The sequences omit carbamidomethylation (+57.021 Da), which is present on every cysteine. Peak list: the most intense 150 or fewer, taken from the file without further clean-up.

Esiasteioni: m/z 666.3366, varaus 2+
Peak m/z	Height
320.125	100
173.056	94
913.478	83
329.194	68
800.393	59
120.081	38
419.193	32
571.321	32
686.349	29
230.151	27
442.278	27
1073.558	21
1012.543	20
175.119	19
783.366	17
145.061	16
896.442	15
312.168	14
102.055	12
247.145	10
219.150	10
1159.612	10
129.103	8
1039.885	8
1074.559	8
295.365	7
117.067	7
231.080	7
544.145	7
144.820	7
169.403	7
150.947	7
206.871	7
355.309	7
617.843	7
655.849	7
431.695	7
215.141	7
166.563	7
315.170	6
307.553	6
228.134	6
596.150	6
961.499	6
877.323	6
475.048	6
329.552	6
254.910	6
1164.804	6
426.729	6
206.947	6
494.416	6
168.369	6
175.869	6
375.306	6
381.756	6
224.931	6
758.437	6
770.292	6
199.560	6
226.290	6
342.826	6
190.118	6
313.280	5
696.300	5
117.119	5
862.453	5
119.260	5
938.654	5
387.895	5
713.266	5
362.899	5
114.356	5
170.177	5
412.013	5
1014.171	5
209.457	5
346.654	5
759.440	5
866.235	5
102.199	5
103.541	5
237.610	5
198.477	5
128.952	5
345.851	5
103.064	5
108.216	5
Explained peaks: [(320.13, "b2"), (173.06, "b1"), (913.48, "y8"), (329.19, "y3"), (800.39, "y7"), (120.08, "immonium F"), (419.19, "b3"), (571.32, "y5"), (686.35, "y6"), (442.28, "y4"), (1012.54, "y9"), (175.12, "y1"), (783.37, "y7-NH3"), (145.06, "a1"), (896.44, "y8-NH3"), (312.17, "y3-NH3"), (102.06, "immonium E"), (247.15, "int(FV)"), (219.15, "int(FV-CO)"), (1159.61, "y10"), (228.13, "int(LN)")]
Sequences that fit: {"(+43.01)-EFVLNDELPGR": "99%"}
Mods: carbamylation on the N-terminus
Molecular formula: C58H90N16O20
Matched intensity: 62%
Bond coverage: 9 of 10
Protein: Flavin-containing monooxygenase 1 (FMO1, Q01740)
Species: Homo sapiens
Measured neutral mass: 1330.659 Da
Order taken from the database: P9-G10

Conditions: The biological source of the sample is Homo sapiens. Experimental condition: clinical group: histologically normal; time: adult; material: kidney; extract: basic reversed-phase peptide fractionation; method: basic reversed-phase fractionation, LTQ Orbitrap Velos; fraction: 15. The enzyme used for digestion was trypsin. Frag. method: HCD.